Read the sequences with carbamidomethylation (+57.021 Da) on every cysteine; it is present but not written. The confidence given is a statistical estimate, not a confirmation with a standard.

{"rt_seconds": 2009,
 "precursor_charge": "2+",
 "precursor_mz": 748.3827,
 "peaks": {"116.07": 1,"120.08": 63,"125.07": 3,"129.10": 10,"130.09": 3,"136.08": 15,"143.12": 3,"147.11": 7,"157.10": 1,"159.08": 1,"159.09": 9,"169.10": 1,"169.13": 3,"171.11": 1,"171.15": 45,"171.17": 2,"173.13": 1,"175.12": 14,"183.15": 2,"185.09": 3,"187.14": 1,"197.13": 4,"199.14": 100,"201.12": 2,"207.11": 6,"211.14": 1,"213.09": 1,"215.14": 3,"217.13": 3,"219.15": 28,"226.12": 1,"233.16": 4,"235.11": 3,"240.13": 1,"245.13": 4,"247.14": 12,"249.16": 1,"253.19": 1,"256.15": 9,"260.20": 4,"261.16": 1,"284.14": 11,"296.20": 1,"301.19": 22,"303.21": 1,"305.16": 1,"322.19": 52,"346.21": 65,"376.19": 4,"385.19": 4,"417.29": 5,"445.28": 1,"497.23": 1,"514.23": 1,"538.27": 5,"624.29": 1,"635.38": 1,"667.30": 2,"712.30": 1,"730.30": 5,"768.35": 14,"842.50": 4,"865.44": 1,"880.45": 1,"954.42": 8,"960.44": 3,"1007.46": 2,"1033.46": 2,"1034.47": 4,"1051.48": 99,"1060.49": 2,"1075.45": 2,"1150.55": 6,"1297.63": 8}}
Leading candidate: VVFVPWTETDFR 99%
Modifications: none; Elemental formula: C72H102N16O19; Mass error: +0.1 ppm; Measured neutral mass: 1494.751 Da
Annotation: imm. F 120.08 | imm. W 159.09 | VP-CO internal 169.13 | a(2) 171.15 | y(1) 175.12 | VP internal 197.13 | b(2) 199.14 | VF-CO internal 219.15 | VF internal 247.14 | PW-CO internal 256.15 | PW internal 284.14 | y(2)-NH3 305.16 | y(2) 322.19 | b(3) 346.21 | PWT internal 385.19 | a(4) 417.29 | b(4) 445.28 | PWTE internal 514.23 | y(4) 538.27 | y(5) 667.30 | PWTETD internal 730.30 | y(6) 768.35 | y(7) 954.42 | y(8)-H2O 1033.46 | y(8)-NH3 1034.47 | y(8) 1051.48 | y(9) 1150.55 | y(10) 1297.63

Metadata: The peptides result from digestion with trypsin. Acquisition instrument: Q Exactive.